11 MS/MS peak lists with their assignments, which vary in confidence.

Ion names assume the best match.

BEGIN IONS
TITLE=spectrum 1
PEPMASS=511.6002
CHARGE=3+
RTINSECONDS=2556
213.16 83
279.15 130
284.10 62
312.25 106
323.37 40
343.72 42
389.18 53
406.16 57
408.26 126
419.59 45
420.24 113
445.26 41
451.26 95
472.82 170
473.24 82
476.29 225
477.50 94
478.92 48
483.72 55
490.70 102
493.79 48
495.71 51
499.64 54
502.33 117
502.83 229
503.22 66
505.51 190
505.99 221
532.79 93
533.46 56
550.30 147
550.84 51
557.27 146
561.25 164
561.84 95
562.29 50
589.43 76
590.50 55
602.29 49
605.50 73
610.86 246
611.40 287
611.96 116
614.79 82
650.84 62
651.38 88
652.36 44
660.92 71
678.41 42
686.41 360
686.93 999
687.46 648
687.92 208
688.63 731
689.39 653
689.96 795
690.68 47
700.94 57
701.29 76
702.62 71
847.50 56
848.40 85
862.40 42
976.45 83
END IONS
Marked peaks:
- 389.18: y3 +TLR
- 476.29: y4 +S
- 589.43: y5 +I
- 847.50: y7 +EE
- 976.45: y8 +E
- 420.24: b1 +[TMTpro]-N[Deamidated]
- 279.15: b2 2+ +H
- 686.41: b3 +E
- 343.72: b3 2+
- 408.26: b4 2+ +E
- 472.82: b5 2+ +E
- 557.27: b2 or y9 2+
- 505.99: p-H2O 3+
Best hit: [TMTpro]-N[Deamidated]HEEEISTLR - almost certain

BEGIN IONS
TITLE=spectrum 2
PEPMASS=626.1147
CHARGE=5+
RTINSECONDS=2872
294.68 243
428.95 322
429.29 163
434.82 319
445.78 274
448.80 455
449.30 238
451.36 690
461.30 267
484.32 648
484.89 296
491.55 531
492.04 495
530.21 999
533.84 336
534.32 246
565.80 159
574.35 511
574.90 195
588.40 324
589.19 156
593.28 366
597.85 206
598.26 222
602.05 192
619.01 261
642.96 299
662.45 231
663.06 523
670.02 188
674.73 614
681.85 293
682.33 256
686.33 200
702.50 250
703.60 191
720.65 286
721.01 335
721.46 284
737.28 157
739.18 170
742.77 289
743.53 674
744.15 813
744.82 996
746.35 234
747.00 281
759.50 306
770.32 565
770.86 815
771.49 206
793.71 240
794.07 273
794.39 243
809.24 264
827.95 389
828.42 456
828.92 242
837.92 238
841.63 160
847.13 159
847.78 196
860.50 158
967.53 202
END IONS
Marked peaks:
- 451.36: y1 +K[TMTpro]
- 588.40: y2 +H
- 445.78: y5 2+ +AAC[Carbamidomethyl]
- 642.96: y8 2+ +HQE
- 794.39: y11 2+ +DTS
- 530.21: y11 3+
- 721.01: y16 3+
- 461.30: b2 +[TMTpro]-GV
- 574.35: b3 +L
- 702.50: b4 +Q
- 759.50: b5 +G
- 448.80: b6 2+ +H
- 967.53: b7 +A
- 484.32: b7 2+
- 533.84: b8 2+ +V
- 597.85: b9 2+ +Q
- 662.45: b10 2+ +E
- 770.86: b12 2+ +TD
- 828.42: b13 2+ +D
Best hit: [TMTpro]-GVLQGHAVQETDDTSHQEAAC[Carbamidomethyl]HK[TMTpro] - almost certain

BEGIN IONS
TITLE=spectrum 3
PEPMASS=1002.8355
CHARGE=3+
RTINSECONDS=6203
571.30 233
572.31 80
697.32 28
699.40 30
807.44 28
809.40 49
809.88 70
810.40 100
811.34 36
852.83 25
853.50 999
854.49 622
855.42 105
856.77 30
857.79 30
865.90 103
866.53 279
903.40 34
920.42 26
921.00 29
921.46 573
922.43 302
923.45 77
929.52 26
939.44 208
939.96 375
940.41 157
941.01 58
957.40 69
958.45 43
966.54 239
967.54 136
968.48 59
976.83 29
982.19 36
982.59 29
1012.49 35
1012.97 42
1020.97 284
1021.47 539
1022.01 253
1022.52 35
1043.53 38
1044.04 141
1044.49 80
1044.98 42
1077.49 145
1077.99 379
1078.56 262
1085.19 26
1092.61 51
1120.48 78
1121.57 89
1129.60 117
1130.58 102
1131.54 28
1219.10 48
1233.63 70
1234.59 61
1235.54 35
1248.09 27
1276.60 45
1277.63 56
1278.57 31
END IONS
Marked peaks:
- 571.30: y5
- 699.40: y6 +Q
- 853.50: y8 +PG
- 966.54: y9 +L
- 1129.60: y10 +Y
- 1276.60: y11 +F
- 1043.53: y18 2+
- 807.44: b5
- 921.46: b6 +N
- 809.40: b12 2+
- 865.90: b13 2+ +L
- 939.44: b14 2+ +F
- 1021.47: b15 2+ +Y
- 1077.99: b16 2+ +L
- 903.40: b6-H2O
- 572.31: y5 13C
- 854.49: y8 13C
- 922.43: b6 13C
- 967.54: y9 13C
- 1130.58: y10 13C
Best hit: [TMTpro]-C[Carbamidomethyl]LGN[Deamidated]GNPPPEEFLFYLPGQPEGIR - more likely than not or [TMTpro]-C[Carbamidomethyl]LGNGN[Deamidated]PPPEEFLFYLPGQPEGIR - less likely
Too few site-determining ions to place the modification firmly.

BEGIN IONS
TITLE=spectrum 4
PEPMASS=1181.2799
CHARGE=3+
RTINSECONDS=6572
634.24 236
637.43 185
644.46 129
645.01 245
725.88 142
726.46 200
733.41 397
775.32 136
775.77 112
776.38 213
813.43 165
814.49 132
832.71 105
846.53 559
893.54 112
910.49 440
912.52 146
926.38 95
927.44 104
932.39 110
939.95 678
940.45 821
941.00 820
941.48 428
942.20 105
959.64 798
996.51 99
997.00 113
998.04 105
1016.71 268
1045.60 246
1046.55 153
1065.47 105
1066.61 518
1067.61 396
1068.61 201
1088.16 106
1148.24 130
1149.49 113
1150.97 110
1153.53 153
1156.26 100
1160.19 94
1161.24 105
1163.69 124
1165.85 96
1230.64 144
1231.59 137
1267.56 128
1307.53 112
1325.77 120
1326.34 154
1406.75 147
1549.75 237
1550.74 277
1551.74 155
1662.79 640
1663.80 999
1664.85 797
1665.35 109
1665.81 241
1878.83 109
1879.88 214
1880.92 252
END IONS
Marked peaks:
- 637.43: y3 +GEK[TMTpro]
- 910.49: y5 +C[Carbamidomethyl]I
- 1066.61: y7 +GV
- 1878.83: y15
- 940.45: y15 2+
- 997.00: y16 2+ +I
- 1156.26: y19 2+ +GYV
- 932.39: b5
- 1045.60: b6 +I
- 1230.64: b8 +GQ
- 1549.75: b11 +GYV
- 1662.79: b12 +I
- 733.41: y4-NH3
- 1046.55: b6 13C
- 1067.61: y7 13C
- 1231.59: b8 13C
- 1550.74: b11 13C
Best hit: [TMTpro]-TFDTYIGQGYVIPGMDEGLLGVC[Carbamidomethyl]IGEK[TMTpro] with an M+1 precursor - highly likely

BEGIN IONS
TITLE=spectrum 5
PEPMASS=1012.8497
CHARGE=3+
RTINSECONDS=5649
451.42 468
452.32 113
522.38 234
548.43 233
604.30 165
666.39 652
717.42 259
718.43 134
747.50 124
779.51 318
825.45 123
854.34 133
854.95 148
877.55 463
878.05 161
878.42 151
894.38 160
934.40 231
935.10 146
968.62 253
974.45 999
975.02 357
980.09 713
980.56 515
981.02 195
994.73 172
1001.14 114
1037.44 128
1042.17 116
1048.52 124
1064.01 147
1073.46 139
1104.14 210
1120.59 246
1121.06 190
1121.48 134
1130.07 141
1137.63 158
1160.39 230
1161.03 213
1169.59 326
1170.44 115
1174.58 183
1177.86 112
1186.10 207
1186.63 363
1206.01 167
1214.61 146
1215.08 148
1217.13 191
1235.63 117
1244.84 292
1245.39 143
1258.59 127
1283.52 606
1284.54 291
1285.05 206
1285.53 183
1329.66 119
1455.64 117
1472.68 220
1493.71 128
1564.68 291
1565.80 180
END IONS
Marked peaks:
- 451.42: y1 +K[TMTpro]
- 522.38: y2 +A
- 666.39: y4 +GS
- 779.51: y5 +L
- 1472.68: y11
- 877.55: y14 2+ +PLA
- 934.40: y15 2+ +N
- 1042.17: y17 2+ +SQ
- 825.45: b4
- 1169.59: b7 +ESQ
- 1283.52: b8 +N
- 1493.71: b10 +PL
- 1564.68: b11 +A
- 1073.46: b16 2+
- 1186.10: b18 2+ +LL
- 1215.08: b19 2+ +G
- 1258.59: b20 2+ +S
- 1064.01: b16-H2O 2+
- 1120.59: b17-H2O 2+
- 1244.84: b21-H3PO4 2+
- 980.09: p-H3PO4 3+
- 452.32: y1 13C
- 1170.44: b7 13C
- 1284.54: b8 13C
- 1565.80: b11 13C
Best hit: [TMTpro]-DYEIESQNPLAS[Phospho]PTNTLLGSAK[TMTpro] - about even or [TMTpro]-DYEIESQNPLASPTNT[Phospho]LLGSAK[TMTpro] - less likely or [TMTpro]-DYEIESQNPLASPT[Phospho]NTLLGSAK[TMTpro] - less likely
Too few site-determining ions to place the modification firmly.

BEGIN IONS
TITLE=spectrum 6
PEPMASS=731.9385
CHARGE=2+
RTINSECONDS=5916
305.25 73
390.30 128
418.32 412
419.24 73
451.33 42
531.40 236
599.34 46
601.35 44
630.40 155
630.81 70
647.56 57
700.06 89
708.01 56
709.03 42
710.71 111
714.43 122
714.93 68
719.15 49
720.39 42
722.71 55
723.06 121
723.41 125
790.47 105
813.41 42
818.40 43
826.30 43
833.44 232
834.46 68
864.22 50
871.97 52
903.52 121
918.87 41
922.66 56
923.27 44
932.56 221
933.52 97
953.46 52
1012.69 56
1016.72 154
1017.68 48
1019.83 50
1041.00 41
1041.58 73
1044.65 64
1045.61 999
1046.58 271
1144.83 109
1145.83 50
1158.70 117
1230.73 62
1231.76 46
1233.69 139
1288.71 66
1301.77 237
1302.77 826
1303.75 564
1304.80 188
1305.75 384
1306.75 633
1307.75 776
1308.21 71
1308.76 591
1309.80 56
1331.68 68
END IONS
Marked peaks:
- 833.44: y7
- 932.56: y8 +V
- 1045.61: y9 +L
- 418.32: b1 +[TMTpro]-I
- 531.40: b2 +L
- 630.40: b3 +V
- 790.47: b4 +C[Carbamidomethyl]
- 903.52: b5 +L
- 1016.72: b6 +L
- 1144.83: b7 +Q
- 1288.71: b9 +GS
- 390.30: a1
- 723.06: p-H2O 2+
- 419.24: b1 13C
- 834.46: y7 13C
- 933.52: y8 13C
- 1017.68: b6 13C
- 1046.58: y9 13C
- 1145.83: b7 13C
Best hit: [TMTpro]-ILVC[Carbamidomethyl]LLQGSR - almost certain

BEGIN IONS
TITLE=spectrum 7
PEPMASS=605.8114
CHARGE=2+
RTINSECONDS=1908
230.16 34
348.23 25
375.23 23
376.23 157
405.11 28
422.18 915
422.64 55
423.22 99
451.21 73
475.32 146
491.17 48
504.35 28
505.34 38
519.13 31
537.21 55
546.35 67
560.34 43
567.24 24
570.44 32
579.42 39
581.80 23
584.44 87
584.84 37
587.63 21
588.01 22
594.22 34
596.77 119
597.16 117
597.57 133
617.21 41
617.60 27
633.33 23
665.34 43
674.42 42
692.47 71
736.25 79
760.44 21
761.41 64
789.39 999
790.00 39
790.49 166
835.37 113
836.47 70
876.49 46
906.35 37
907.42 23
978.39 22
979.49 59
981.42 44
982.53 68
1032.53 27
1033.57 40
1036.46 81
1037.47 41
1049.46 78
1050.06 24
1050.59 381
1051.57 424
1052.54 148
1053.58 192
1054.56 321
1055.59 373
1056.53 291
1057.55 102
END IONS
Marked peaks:
- 422.18: y3 +SC[Carbamidomethyl]R
- 537.21: y4 +N[Deamidated]
- 594.22: y5 +G
- 665.34: y6 +A
- 736.25: y7 +A
- 835.37: y8 +V
- 376.23: b1 +[TMTpro]-A
- 475.32: b2 +V
- 546.35: b3 +A
- 674.42: b5 +AG
- 789.39: b6 +N[Deamidated]
- 876.49: b7 +S
- 1036.46: b8 +C[Carbamidomethyl]
- 405.11: y3-NH3
- 519.13: y4-H2O
- 348.23: a1
- 761.41: a6
- 596.77: p-H2O 2+
- 597.57: p-NH3 2+
- 836.47: y8 13C
- 1037.47: b8 13C
Best hit: [TMTpro]-AVAAGN[Deamidated]SC[Carbamidomethyl]R - almost certain

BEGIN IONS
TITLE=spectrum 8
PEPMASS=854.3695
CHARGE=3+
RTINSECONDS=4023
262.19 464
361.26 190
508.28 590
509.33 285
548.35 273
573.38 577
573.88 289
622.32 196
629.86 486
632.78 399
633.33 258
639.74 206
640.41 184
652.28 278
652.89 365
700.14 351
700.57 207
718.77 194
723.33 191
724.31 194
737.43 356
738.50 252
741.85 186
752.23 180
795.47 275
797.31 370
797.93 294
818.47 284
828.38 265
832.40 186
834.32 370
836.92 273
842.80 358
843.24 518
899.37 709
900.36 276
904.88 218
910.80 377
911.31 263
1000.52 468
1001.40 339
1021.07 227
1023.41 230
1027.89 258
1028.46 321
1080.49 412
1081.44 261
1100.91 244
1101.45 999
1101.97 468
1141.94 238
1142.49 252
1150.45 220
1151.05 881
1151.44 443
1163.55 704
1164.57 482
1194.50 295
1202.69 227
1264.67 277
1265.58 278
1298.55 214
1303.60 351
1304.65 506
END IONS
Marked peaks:
- 262.19: y2 +SR
- 361.26: y3 +V
- 508.28: y4 +F
- 622.32: y5 +N
- 737.43: y6 +N[Deamidated]
- 1023.41: y9 +GND
- 1080.49: y10 +G
- 700.14: y13 2+ +TGC[Carbamidomethyl]
- 899.37: b5
- 1000.52: b6 +T
- 1163.55: b7 +Y
- 1264.67: b8 +T
- 1027.89: b16 2+
- 1100.91: b17 2+ +F
- 1150.45: b18 2+ +V
- 1194.50: b19 2+ +S
- 640.41: y12-H2O 2+
- 548.35: b2-H2O
- 1303.60: b9-H2O
- 900.36: b5 13C
- 1001.40: b6 13C
- 1081.44: y10 13C
- 1164.57: b7 13C
Best hit: [TMTpro]-TC[Carbamidomethyl]DAFTYTGC[Carbamidomethyl]GGNDN[Deamidated]NFVSR - more likely than not or [TMTpro]-TC[Carbamidomethyl]DAFTYTGC[Carbamidomethyl]GGNDNN[Deamidated]FVSR - less likely
Too few site-determining ions to place the modification firmly.

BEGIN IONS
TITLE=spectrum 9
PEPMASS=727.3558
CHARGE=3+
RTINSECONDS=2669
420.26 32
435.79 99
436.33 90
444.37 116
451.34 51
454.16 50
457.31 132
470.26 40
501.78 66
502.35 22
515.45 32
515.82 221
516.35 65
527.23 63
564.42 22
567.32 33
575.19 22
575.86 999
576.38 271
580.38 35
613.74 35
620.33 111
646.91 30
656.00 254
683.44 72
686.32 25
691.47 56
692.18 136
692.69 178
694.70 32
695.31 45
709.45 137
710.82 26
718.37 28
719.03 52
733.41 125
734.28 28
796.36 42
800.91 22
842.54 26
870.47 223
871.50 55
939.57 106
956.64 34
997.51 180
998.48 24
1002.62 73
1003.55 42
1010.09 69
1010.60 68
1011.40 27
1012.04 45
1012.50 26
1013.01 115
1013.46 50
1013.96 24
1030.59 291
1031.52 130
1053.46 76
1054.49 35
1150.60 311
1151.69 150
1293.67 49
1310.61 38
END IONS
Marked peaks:
- 451.34: y1 +K[TMTpro]
- 580.38: y2 +E
- 709.45: y3 +E
- 796.36: y4 +S
- 1053.46: y6 +PC[Carbamidomethyl]
- 527.23: y6 2+
- 1150.60: y7 +P
- 575.86: y7 2+
- 1310.61: y8 +C[Carbamidomethyl]
- 656.00: y8 2+
- 420.26: b1 +[TMTpro]-D
- 620.33: b3 +EA
- 733.41: b4 +I
- 870.47: b5 +H
- 435.79: b5 2+
- 1030.59: b6 +C[Carbamidomethyl]
- 515.82: b6 2+
- 564.42: b7 2+ +P
- 692.69: b9 2+ +PC[Carbamidomethyl]
- 800.91: b11 2+ +SE
- 691.47: y3-H2O
- 734.28: b4 13C
- 871.50: b5 13C
- 1031.52: b6 13C
- 1054.49: y6 13C
- 1151.69: y7 13C
Best hit: [TMTpro]-DEAIHC[Carbamidomethyl]PPC[Carbamidomethyl]SEEK[TMTpro] - almost certain

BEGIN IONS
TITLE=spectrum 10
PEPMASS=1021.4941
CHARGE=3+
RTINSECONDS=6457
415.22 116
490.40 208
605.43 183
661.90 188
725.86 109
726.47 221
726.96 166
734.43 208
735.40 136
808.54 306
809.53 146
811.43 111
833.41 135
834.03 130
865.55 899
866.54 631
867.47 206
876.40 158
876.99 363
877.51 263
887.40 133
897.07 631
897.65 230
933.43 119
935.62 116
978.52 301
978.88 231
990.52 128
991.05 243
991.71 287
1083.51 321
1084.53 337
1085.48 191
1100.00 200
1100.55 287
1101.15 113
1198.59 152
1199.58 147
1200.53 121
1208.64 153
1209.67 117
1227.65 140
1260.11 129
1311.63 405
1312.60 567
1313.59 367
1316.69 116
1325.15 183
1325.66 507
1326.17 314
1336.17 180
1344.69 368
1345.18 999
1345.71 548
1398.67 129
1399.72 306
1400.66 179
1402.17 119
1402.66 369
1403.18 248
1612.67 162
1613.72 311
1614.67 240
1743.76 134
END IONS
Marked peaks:
- 808.54: y4
- 865.55: y5 +G
- 978.52: y6 +L
- 1208.64: y8 +DD
- 725.86: y10 2+ +EL
- 833.41: y12 2+ +DV
- 876.40: y13 2+ +S
- 933.43: y14 2+ +L
- 990.52: y15 2+ +D
- 415.22: b4
- 1083.51: b10
- 1198.59: b11 +D
- 1311.63: b12 +L
- 1398.67: b13 +S
- 1612.67: b15 +DV
- 1402.17: b23 2+
- 809.53: y4 13C
- 866.54: y5 13C
- 1209.67: y8 13C
Best hit: DGELPVEDDIDLSDVELDDLGK[TMTpro]DEL - highly likely

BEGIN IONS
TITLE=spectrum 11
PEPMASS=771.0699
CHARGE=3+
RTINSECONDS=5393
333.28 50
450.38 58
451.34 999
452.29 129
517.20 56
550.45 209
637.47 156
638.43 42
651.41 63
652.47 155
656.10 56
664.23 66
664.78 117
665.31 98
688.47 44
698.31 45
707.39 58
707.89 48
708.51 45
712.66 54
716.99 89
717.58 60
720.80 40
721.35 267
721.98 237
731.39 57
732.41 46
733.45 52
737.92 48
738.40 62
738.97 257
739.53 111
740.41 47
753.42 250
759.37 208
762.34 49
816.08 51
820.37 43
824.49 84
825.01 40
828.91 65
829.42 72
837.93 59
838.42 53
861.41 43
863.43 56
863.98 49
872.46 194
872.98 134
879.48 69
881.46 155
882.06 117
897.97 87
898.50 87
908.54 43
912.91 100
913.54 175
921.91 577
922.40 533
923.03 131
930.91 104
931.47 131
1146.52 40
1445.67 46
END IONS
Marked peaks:
- 451.34: y1 +K[TMTpro]
- 550.45: y2 +V
- 637.47: y3 +S
- 688.47: y10 2+
- 716.99: y11 2+ +G
- 824.49: y13 2+ +NT
- 898.50: y14 2+ +F
- 664.23: b5
- 879.48: b7 +NT
- 1146.52: b10 +GPL
- 1445.67: b13 +SVL
- 837.93: b15 2+ +TQ
- 881.46: b16 2+ +S
- 930.91: b17 2+ +V
- 861.41: b7-H2O
- 828.91: b15-H2O 2+
- 872.46: b16-H2O 2+
- 921.91: b17-H2O 2+
- 452.29: y1 13C
- 638.43: y3 13C
Best hit: EEEEFNTGPLSVLTQSVK[TMTpro] - almost certain

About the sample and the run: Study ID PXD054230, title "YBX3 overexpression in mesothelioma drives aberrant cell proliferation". This sample is of Homo sapiens origin. OOPS (AGPC phase partition) interfaces and inputs solubilised in RapiGest, reduced, alkylated, trypsin digested, TMTpro labelled, high-pH reverse-phase fractionated; nano-LC C18 on Orbitrap Eclipse, DDA with TMT MS2/MS3. Sample conditions: material: cultured cells; mixed conditions: mesothelioma patient-derived cell lines 7T, 8T, 13T and healthy primary control cells. Digestion was done with trypsin. How were the ions fragmented? By CID. Fragment m/z values are accurate only to about 0.5.